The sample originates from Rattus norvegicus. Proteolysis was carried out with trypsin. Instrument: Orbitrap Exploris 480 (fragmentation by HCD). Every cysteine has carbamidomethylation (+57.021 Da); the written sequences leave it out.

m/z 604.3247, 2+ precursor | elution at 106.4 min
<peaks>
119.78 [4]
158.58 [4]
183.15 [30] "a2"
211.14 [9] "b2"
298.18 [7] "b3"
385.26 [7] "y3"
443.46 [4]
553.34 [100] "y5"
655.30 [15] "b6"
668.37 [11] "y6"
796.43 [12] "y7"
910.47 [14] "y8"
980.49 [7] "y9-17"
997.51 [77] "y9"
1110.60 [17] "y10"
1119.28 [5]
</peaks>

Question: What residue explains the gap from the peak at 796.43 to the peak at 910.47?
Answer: The peaks are 114.04 apart, matching asparagine (N) with residue mass 114.04.

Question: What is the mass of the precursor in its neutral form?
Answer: 1206.635 Da, i.e. (m/z − 1.00728) × 2.

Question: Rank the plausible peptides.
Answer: PLSNQDPAPIR
Est. probability: 0.99

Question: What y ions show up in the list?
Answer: y3, y5, y6, y7, y8, y9 and y10.

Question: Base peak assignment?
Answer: The ion observed at m/z 553.34 is y5. It represents the last 5 residues (PAPIR), charge 1+.

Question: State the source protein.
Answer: Propionyl-CoA carboxylase beta chain, mitochondrial (Pccb, A6I2G1), residues 281 to 291.